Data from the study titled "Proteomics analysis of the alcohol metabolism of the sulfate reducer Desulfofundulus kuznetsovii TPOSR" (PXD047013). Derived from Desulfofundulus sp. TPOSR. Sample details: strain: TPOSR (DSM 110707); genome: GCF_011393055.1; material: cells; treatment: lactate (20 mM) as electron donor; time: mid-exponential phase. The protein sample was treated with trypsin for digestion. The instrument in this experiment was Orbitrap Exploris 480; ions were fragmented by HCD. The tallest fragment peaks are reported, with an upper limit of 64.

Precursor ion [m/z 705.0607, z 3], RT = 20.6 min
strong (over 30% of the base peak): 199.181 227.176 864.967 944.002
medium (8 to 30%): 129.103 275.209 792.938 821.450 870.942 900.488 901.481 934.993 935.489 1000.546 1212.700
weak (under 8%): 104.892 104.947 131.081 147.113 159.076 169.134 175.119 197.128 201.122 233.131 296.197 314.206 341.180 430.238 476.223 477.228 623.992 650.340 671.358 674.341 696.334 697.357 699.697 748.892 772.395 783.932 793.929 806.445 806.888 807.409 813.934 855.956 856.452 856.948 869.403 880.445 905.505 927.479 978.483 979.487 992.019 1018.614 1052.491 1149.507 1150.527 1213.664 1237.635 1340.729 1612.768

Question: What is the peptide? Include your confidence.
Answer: ILSASGPFQGHLVRPYDKK 99%

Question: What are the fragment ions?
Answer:
m/z 944.00: y17^2+
m/z 199.18: a2
m/z 864.97: y15^2+
m/z 227.18: b2
m/z 821.45: y14^2+
m/z 275.21: y2
m/z 1000.55: y18^2+
m/z 900.49: y16^2+
m/z 792.94: y13^2+
m/z 935.49: y17-NH3^2+
m/z 129.10: y1-H2O
m/z 901.48: b9
m/z 934.99: y17-H2O^2+
m/z 1212.70: y10
m/z 650.34: y5
m/z 314.21: b3
m/z 806.45: y6
m/z 296.20: b3-H2O
m/z 147.11: y1
m/z 856.95: y15-NH3^2+ M+1
m/z 856.45: y15-NH3^2+
m/z 159.08: int(SA)
m/z 1340.73: y11
m/z 1018.61: y8
m/z 992.02: y18-NH3^2+
m/z 855.96: y15-H2O^2+
m/z 131.08: int(SA-CO)
m/z 201.12: int(LS)
m/z 905.51: y7
m/z 783.93: y13-H2O^2+

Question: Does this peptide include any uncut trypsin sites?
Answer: 1, C-terminal to K18.

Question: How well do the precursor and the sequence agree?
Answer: The m/z should be 705.0566 in theory, so the error is +5.8 ppm.